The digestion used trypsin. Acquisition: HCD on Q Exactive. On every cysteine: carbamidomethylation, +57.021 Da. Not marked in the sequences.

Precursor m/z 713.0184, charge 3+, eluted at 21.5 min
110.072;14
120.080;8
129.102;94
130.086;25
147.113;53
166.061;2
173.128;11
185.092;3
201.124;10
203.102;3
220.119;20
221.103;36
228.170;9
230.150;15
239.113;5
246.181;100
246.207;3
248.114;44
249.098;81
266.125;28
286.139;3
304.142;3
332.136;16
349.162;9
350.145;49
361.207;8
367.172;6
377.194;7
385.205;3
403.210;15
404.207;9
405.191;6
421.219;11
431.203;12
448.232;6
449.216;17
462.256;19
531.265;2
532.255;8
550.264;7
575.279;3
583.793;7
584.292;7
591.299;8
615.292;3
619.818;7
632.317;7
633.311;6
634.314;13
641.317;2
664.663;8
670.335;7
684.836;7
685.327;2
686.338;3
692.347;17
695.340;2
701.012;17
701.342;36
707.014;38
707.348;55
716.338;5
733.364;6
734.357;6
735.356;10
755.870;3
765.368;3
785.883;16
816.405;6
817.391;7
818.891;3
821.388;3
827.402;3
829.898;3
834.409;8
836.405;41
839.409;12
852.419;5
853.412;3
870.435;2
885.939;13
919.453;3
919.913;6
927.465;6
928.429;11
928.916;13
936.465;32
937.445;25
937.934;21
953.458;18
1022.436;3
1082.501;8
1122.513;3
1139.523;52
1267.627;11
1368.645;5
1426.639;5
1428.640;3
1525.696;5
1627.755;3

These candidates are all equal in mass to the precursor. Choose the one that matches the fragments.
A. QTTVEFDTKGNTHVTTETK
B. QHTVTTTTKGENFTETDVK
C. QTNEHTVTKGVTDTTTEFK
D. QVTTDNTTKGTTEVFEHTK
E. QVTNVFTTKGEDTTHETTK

Best fit: B

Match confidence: almost certain
Annotated peaks:
immonium H 110.072
immonium F 120.080
y1-H2O 129.102
y1-NH3 130.086
y1 147.113
int TV-CO 173.128
int TT-H2O 185.092
int TV 201.124
int TT 203.102
int HT-H2O 221.103
y2-H2O 228.170
int TK 230.150
int HT 239.113
y2 246.181
b2-H2O 248.114
b2-NH3 249.098
b2 266.125
b3-H2O 349.162
b3-NH3 350.145
y3 361.207
b3 367.172
b4-H2O 448.232
b4-NH3 449.216
y4 462.256
b5-NH3 550.264
b11-H2O 2+ 583.793
b11-H2O 2+ isotope 584.292
y5 591.299
y11 2+ 634.314
y18 3+ 670.335
y12 2+ 684.836
y6 692.347
precursor-H2O 3+ 707.014
precursor-NH3 3+ 707.348
y13 2+ 735.356
b14-NH3 2+ 765.368
y14 2+ 785.883
y15-H2O 2+ 827.402
y15 2+ 836.405
y7 839.409
b8-H2O 852.419
b8-NH3 853.412
b8 870.435
y16 2+ 885.939
y17-H2O 2+ 927.465
y17 2+ 936.465
y8 953.458
y9 1082.501
y10 1139.523
y11 1267.627